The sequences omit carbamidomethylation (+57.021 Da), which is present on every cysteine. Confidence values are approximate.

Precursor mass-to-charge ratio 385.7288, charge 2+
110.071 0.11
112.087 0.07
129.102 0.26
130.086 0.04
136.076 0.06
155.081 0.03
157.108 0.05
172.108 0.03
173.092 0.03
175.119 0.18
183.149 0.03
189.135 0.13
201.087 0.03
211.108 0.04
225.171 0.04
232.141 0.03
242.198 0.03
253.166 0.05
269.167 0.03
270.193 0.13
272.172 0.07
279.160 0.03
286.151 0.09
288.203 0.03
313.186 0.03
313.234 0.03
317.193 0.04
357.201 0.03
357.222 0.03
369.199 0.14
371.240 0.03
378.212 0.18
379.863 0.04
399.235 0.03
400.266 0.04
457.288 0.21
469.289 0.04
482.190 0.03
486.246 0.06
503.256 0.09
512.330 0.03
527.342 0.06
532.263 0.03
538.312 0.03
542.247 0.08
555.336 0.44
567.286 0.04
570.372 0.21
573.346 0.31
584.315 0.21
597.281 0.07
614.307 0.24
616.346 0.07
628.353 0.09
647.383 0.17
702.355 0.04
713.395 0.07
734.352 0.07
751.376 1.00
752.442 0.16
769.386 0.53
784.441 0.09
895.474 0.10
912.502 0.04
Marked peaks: y1 at 175.119; y2 at 272.172; y3 at 400.266; y4 at 457.288; y5 at 570.372; b2 at 201.087; y1-H2O at 157.108; a2 at 173.092; imm R-NH3 at 112.087
Peptide matches:
1. EALGKPR | highly likely, 85%
2. other | less likely, 15%
Formula: C33H59N11O10; Backbone bonds with an ion: 5 of 6; Observed mass: 769.443 Da; Specificity: one end was not made by the enzyme

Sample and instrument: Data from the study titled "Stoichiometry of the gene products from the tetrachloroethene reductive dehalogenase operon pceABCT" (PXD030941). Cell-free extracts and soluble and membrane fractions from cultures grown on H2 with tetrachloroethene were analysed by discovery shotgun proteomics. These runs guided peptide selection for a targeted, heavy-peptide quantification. The peptides result from digestion with trypsin. Data acquired on Orbitrap Exploris 480.